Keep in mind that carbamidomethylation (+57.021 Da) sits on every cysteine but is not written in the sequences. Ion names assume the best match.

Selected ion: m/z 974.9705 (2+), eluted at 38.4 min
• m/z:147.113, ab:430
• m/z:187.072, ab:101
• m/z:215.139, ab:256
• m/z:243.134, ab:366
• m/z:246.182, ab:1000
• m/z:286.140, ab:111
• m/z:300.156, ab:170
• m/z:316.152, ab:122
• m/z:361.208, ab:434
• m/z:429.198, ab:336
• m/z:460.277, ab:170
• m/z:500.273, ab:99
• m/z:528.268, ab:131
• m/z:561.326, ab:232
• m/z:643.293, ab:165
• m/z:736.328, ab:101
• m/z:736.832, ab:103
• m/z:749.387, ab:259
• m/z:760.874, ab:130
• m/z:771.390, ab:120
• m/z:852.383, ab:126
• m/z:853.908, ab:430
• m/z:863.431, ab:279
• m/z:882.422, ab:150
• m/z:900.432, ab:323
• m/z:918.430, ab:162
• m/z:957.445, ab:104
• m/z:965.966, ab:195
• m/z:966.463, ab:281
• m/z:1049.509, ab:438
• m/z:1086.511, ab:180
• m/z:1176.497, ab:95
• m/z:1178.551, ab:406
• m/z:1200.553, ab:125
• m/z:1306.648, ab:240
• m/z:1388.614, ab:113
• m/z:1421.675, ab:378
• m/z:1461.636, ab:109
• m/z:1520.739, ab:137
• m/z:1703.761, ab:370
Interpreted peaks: 147.113 -> y1, 246.182 -> y2, 361.208 -> y3, 460.277 -> y4, 561.326 -> y5, 749.387 -> y7, 863.431 -> y8, 1049.509 -> y9, 1178.551 -> y10, 1306.648 -> y11, 1421.675 -> y12, 1520.739 -> y13, 760.874 -> y13^2+, 853.908 -> y15^2+, 918.430 -> y16^2+, 243.134 -> b2, 300.156 -> b3, 429.198 -> b4, 528.268 -> b5, 643.293 -> b6, 771.390 -> b7, 900.432 -> b8, 1086.511 -> b9, 1200.553 -> b10, 1388.614 -> b12, 1703.761 -> b15, 852.383 -> b15^2+, 882.422 -> b8-H2O, 736.328 -> b13-H2O^2+, 215.139 -> a2, 500.273 -> a5, 965.966 -> prec-H2O^2+, 966.463 -> prec-NH3^2+, 187.072 -> int EG, 286.140 -> int GEV, 316.152 -> int TVD, 736.832 -> b13-H2O^2+ isotope
Ranking:
1) LEGEVDKEWNGMTVDVK, 99%
PTMs: none; Calculated monoisotopic mass: 1947.9248 Da; Share of listed intensity explained: 97%; Backbone bonds with an ion: 15 of 16; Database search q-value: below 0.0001; Stretches of unproven order: G11-M12

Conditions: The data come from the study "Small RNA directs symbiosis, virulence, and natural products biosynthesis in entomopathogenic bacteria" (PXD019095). Biological source: Photorhabdus laumondii. Protease: trypsin. Instrument of acquisition: Q Exactive.